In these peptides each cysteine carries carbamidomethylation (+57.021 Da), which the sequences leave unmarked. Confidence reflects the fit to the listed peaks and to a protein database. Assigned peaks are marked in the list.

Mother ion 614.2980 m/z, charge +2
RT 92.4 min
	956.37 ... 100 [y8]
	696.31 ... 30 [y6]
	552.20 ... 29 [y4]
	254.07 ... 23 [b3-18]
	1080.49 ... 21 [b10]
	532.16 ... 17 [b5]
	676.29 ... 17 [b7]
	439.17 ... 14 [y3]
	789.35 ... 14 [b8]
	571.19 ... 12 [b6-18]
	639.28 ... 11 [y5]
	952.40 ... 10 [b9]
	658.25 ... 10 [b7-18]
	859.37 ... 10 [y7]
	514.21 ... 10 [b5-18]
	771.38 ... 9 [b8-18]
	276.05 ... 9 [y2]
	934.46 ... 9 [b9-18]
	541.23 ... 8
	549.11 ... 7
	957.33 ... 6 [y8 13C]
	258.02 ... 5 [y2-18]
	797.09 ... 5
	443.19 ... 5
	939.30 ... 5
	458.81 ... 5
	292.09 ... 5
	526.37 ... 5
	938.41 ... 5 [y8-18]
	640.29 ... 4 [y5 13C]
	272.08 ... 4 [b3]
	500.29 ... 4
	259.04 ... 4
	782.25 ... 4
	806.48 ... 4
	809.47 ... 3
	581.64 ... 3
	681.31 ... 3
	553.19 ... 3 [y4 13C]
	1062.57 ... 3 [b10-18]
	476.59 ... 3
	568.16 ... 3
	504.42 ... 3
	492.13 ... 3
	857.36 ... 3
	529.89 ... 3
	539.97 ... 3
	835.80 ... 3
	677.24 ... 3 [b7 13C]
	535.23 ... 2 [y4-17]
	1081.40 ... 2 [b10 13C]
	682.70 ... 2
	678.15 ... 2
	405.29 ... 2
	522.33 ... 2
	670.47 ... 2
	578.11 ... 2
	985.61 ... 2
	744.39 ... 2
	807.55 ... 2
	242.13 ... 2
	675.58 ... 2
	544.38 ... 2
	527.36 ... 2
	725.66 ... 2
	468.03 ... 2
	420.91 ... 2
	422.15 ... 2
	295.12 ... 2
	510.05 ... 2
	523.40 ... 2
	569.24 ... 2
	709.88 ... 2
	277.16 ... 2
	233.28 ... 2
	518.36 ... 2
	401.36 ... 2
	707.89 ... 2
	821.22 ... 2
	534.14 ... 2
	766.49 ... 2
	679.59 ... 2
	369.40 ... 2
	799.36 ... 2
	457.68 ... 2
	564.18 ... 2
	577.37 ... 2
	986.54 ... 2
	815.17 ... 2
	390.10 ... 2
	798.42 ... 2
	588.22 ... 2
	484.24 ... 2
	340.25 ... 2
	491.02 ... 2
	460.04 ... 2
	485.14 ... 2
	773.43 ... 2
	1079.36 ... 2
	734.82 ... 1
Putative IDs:
* ASIPYGSLYQE - almost certain, 99%
Mods: none; Calculated monoisotopic mass: 1226.5819 Da; Error: -0.4 ppm; Explained intensity: 68%; Order taken from the database: A1-I3

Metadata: Species: Schizosaccharomyces pombe OY26. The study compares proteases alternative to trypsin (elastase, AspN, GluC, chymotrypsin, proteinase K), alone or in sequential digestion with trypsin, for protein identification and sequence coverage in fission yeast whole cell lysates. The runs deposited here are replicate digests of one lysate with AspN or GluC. Experimental condition: strain: oy26; material: whole cell lysate; extract: in-gel digest with GluC. The digestion used Glu-C. Tandem mass spectra were obtained on LTQ Orbitrap Elite by means of CID fragmentation. Fragment m/z values are accurate only to about 0.5.